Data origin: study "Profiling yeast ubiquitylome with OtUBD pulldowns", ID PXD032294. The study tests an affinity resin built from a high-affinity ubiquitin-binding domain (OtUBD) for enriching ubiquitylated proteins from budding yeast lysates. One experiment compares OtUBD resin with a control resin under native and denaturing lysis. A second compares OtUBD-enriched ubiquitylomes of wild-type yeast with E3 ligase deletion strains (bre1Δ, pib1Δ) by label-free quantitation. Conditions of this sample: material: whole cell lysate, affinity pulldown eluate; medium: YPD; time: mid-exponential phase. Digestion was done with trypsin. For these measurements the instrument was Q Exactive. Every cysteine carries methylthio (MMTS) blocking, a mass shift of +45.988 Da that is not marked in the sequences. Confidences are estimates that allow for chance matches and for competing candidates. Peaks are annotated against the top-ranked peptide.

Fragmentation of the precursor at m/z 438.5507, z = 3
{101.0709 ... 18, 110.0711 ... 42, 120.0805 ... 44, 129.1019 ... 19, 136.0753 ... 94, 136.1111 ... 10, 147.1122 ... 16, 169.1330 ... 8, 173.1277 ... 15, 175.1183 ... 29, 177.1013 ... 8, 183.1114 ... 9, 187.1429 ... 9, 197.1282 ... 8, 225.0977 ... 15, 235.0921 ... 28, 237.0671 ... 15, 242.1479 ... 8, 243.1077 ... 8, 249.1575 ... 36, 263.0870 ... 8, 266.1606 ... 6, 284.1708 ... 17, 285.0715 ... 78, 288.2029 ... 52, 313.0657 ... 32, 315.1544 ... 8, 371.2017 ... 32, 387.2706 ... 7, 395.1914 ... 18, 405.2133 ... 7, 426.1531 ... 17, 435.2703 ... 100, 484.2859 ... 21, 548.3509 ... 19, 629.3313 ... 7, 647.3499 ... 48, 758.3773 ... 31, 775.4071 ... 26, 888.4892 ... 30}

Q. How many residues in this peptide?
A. Peptide length = 10 residues.

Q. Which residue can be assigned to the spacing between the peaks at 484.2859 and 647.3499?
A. Gap of 163.0640 observed, consistent with residue mass 163.0633 for tyrosine (Y).

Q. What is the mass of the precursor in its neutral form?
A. Result 1312.630 Da; calc: (m/z − 1.00728) × 3.

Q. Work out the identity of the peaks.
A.
136.0753 imm. Y
285.0715 internal CY-28
647.3499 y5
110.0711 imm. H
313.0657 internal CY
371.2017 y3
758.3773 y6-17
888.4892 y7
235.0921 a2
775.4071 y6
484.2859 y4
129.1019 y1-18
101.0709 imm. Q
284.1708 y2
426.1531 b3
147.1122 y1
225.0977 internal SH
263.0870 b2
242.1479 internal LQ
177.1013 y3-18^2
405.2133 internal YLQ
266.1606 y2-18

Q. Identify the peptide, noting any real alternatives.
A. ICYLQYLSHK
Estimated confidence: 0.99
Lower-ranked matches: none

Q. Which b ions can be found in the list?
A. b2 and b3.

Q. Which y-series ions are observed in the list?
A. y1, y2, y3, y4, y5, y6 and y7.

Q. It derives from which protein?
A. Phospholipase D1 (SPO14, P36126), residues 1408 to 1417.

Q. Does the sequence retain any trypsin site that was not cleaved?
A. No missed cleavages.